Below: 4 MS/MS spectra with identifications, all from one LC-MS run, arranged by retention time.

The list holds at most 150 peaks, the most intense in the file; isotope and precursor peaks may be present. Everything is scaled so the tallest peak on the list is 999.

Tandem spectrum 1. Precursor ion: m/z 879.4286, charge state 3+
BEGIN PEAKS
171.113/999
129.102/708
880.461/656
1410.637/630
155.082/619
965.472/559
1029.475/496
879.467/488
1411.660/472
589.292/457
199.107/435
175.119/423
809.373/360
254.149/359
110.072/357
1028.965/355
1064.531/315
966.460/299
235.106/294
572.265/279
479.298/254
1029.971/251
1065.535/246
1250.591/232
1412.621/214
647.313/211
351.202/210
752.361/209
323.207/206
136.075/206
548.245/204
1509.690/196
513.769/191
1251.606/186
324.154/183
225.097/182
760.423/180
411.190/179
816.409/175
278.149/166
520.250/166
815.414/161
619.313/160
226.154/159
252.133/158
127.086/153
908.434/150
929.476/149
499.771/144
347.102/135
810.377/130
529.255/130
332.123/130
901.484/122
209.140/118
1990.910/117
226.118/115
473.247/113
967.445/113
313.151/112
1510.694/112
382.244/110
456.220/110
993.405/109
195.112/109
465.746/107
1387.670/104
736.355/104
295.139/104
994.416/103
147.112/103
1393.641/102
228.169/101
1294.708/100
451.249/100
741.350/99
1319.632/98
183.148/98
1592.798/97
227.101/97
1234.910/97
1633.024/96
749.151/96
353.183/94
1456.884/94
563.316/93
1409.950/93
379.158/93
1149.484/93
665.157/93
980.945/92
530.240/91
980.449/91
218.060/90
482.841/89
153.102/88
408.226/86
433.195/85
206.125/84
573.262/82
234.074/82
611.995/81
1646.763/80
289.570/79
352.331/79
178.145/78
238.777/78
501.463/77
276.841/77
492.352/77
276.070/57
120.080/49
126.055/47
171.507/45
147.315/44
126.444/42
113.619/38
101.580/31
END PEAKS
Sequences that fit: {"TPPGVKPPESHVC[Carbamidomethyl]GEVGVGYPSTER": "99%"}
Annotated peaks: 175.119 -> y1; 589.292 -> y5; 752.361 -> y6; 809.373 -> y7; 908.434 -> y8; 965.472 -> y9; 1064.531 -> y10; 1250.591 -> y12; 1410.637 -> y13; 1509.690 -> y14; 1646.763 -> y15; 980.449 -> y18++; 1028.965 -> y19++; 199.107 -> b2; 353.183 -> b4; 572.265 -> y5-NH3; 278.149 -> b3-H2O; 563.316 -> b6-NH3; 171.113 -> a2; 252.133 -> int(PPG); 254.149 -> int(PGV); 323.207 -> int(KPP); 324.154 -> int(PPE); 347.102 -> int(C[Carbamidomethyl]GE); 351.202 -> int(PPGV); 382.244 -> int(PGVK); 411.190 -> int(PPES); 479.298 -> int(PPGVK); 548.245 -> int(PPESH); 647.313 -> int(PPESHV); 110.072 -> H immonium; 136.075 -> Y immonium; 810.377 -> y7 isotope; 980.945 -> y18++ isotope; 1029.475 -> y19++ isotope; 1029.971 -> y19++ 2nd isotope; 1065.535 -> y10 isotope; 1510.694 -> y14 isotope

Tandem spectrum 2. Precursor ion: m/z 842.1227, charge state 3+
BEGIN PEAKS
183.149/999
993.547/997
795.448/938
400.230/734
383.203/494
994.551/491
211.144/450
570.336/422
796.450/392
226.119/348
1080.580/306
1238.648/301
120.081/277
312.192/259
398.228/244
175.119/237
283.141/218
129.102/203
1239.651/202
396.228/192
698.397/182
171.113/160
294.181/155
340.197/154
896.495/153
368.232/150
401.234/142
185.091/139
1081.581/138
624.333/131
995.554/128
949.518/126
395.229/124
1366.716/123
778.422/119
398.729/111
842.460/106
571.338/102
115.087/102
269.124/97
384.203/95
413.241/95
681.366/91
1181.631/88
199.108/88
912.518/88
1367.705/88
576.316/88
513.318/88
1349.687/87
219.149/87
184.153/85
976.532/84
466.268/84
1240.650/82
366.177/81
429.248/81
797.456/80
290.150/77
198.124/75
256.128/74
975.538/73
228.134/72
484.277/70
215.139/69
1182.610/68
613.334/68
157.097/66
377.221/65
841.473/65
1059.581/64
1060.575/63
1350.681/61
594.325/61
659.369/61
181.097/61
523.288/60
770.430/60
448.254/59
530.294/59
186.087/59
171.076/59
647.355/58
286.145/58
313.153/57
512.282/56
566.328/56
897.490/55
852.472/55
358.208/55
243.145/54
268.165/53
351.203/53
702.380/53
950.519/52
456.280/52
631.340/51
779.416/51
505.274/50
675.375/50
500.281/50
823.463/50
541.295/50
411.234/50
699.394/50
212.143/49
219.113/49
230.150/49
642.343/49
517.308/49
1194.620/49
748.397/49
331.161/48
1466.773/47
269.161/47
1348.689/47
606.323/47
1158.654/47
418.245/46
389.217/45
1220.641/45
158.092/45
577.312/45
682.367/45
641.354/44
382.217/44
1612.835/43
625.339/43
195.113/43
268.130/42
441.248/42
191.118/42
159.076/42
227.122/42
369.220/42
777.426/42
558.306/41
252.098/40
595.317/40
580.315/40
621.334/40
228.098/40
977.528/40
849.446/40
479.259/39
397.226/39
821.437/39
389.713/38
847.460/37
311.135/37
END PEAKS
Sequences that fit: {"PLTTAGTKAAFVQGTSPTPQGLPQR": "99%"}
Annotated peaks: 175.119 -> y1; 400.230 -> y3; 513.318 -> y4; 570.336 -> y5; 698.397 -> y6; 795.448 -> y7; 398.228 -> y7++; 896.495 -> y8; 993.547 -> y9; 1080.580 -> y10; 1181.631 -> y11; 1238.648 -> y12; 1366.716 -> y13; 1612.835 -> y15; 211.144 -> b2; 312.192 -> b3; 413.241 -> b4; 484.277 -> b5; 541.295 -> b6; 642.343 -> b7; 912.518 -> b10; 1059.581 -> b11; 530.294 -> b11++; 1158.654 -> b12; 158.092 -> y1-NH3; 383.203 -> y3-NH3; 681.366 -> y6-NH3; 778.422 -> y7-NH3; 389.713 -> y7-NH3++; 975.538 -> y9-H2O; 976.532 -> y9-NH3; 1220.641 -> y12-H2O; 1348.689 -> y13-H2O; 1349.687 -> y13-NH3; 294.181 -> b3-H2O; 395.229 -> b4-H2O; 466.268 -> b5-H2O; 523.288 -> b6-H2O; 624.333 -> b7-H2O; 823.463 -> b9-H2O; 448.254 -> b10-NH3++; 183.149 -> a2; 456.280 -> a5; 157.097 -> int(SP-CO); 159.076 -> int(GT); 171.113 -> int(GL); 181.097 -> int(PT-H2O); 185.091 -> int(SP); 186.087 -> int(QG); 191.118 -> int(AF-CO); 198.124 -> int(PQ-CO); 199.108 -> int(PT); 215.139 -> int(LT); 219.113 -> int(AF); 226.119 -> int(PQ); 228.134 -> int(VQ); 230.150 -> int(TK); 268.165 -> int(GLP); 283.141 -> int(PQG); 290.150 -> int(AAF); 331.161 -> int(TTAG); 358.208 -> int(AGTK); 389.217 -> int(AAFV); 418.245 -> int(KAAF); 594.325 -> int(PTPQGL); 621.334 -> int(PQGLPQ); 120.081 -> F immonium; 184.153 -> a2 isotope; 227.122 -> int(PQ) isotope; 384.203 -> y3-NH3 isotope; 398.729 -> y7++ isotope; 401.234 -> y3 isotope; 571.338 -> y5 isotope; 625.339 -> b7-H2O isotope; 682.367 -> y6-NH3 isotope; 699.394 -> y6 isotope; 796.450 -> y7 isotope; 797.456 -> y7 2nd isotope; 977.528 -> y9-NH3 isotope; 994.551 -> y9 isotope; 995.554 -> y9 2nd isotope; 1081.581 -> y10 isotope; 1239.651 -> y12 isotope; 1240.650 -> y12 2nd isotope; 1350.681 -> y13-NH3 isotope

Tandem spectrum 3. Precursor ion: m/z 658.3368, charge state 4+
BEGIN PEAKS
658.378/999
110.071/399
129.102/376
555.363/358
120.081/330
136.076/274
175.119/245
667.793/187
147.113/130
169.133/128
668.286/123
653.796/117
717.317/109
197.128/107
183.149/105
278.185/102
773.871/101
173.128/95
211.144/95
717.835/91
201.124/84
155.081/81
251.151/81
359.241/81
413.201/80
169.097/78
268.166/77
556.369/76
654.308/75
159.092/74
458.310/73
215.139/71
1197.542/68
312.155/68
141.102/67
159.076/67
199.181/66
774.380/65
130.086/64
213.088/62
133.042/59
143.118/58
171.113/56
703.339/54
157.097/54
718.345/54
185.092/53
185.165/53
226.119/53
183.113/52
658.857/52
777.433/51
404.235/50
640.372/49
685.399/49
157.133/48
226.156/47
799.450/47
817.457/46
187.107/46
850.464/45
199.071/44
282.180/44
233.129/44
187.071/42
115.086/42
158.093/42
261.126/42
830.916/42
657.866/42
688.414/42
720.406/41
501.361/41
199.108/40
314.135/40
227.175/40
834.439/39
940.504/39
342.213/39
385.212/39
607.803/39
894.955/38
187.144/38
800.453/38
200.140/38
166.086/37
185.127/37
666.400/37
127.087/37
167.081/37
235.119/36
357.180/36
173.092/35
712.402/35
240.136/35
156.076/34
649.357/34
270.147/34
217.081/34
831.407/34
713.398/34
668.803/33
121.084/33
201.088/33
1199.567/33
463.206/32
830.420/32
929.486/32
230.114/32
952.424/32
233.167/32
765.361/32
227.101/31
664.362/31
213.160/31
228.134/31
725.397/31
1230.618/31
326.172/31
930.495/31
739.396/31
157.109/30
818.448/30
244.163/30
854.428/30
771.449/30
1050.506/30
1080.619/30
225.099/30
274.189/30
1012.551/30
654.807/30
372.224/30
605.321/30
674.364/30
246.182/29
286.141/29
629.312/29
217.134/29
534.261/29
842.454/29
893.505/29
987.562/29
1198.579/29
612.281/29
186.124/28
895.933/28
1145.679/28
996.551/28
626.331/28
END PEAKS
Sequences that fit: {"KGC[Carbamidomethyl]YSSGETVAGHVLLEASEPVALR": "90%"}
Annotated peaks: 175.119 -> y1; 359.241 -> y3; 458.310 -> y4; 555.363 -> y5; 278.185 -> y5++; 186.124 -> b2; 667.793 -> b13++; 773.871 -> b15++; 830.420 -> b16++; 157.109 -> y1-H2O; 158.093 -> y1-NH3; 342.213 -> y3-NH3; 666.400 -> y6-H2O; 640.372 -> y12-NH3++; 169.097 -> b2-NH3; 765.361 -> b15-NH3++; 228.134 -> int(VAG); 268.166 -> int(PVA); 314.135 -> int(SEP); 326.172 -> int(EPV); 413.201 -> int(SEPV); 110.071 -> H immonium; 133.042 -> C(cam) immonium; 136.076 -> Y immonium; 556.369 -> y5 isotope; 774.380 -> b15++ isotope; 830.916 -> b16++ isotope

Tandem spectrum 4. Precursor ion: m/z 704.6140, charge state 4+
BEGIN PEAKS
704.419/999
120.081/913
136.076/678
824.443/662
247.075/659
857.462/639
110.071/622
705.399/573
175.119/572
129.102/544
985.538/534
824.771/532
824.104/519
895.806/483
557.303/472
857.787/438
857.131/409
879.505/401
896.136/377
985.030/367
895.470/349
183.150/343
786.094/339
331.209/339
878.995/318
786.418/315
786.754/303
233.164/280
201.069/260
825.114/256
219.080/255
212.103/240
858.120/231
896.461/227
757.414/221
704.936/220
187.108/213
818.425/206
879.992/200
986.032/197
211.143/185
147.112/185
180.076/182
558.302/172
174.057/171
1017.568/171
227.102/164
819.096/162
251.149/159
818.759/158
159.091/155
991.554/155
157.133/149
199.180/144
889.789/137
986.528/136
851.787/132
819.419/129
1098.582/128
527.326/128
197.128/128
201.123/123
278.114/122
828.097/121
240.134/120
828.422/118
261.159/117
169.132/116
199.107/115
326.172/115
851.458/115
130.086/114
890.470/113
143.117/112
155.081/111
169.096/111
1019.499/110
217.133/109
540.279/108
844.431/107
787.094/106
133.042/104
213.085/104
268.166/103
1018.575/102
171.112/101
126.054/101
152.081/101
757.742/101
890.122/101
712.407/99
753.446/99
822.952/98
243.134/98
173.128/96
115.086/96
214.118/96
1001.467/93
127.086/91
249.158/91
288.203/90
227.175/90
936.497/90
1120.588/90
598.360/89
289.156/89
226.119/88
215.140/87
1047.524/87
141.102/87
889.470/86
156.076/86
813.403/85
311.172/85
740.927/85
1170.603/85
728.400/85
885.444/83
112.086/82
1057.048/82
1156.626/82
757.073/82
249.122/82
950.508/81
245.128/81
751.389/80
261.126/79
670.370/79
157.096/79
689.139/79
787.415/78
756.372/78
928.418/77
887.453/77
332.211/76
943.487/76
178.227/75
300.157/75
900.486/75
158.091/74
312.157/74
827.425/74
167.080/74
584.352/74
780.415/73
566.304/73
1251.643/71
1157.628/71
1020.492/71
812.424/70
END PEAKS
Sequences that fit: {"MDVNSSGRPDLYGHLRSFLLPEVGR": "99%"}
Annotated peaks: 175.119 -> y1; 331.209 -> y3; 557.303 -> y5; 1017.568 -> y9; 712.407 -> y12++; 740.927 -> y13++; 878.995 -> y15++; 936.497 -> y16++; 985.030 -> y17++; 757.073 -> y20+++; 786.094 -> y21+++; 824.104 -> y22+++; 857.131 -> y23+++; 895.470 -> y24+++; 247.075 -> b2; 158.091 -> y1-NH3; 540.279 -> y5-NH3; 1156.626 -> y10-NH3; 219.080 -> a2; 129.102 -> int(VG-CO); 157.096 -> int(VG); 183.150 -> int(LP-CO); 199.107 -> int(PE-CO); 199.180 -> int(LL-CO); 211.143 -> int(LP); 213.085 -> int(PD); 214.118 -> int(VN); 227.102 -> int(PE); 227.175 -> int(LL); 233.164 -> int(FL-CO); 251.149 -> int(HL); 261.159 -> int(FL); 326.172 -> int(PDL); 110.071 -> H immonium; 112.086 -> R-NH3 immonium; 120.081 -> F immonium; 136.076 -> Y immonium; 332.211 -> y3 isotope; 558.302 -> y5 isotope; 824.443 -> y22+++ isotope; 824.771 -> y22+++ 2nd isotope; 857.462 -> y23+++ isotope; 879.505 -> y15++ isotope; 895.806 -> y24+++ isotope; 896.136 -> y24+++ 2nd isotope; 985.538 -> y17++ isotope; 986.032 -> y17++ 2nd isotope; 986.528 -> y17++ 3rd isotope; 1018.575 -> y9 isotope; 1157.628 -> y10-NH3 isotope

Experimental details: Recorded for this sample: run type: standard. Ion dissociation was performed by HCD. Origin: chemical peptide synthesis.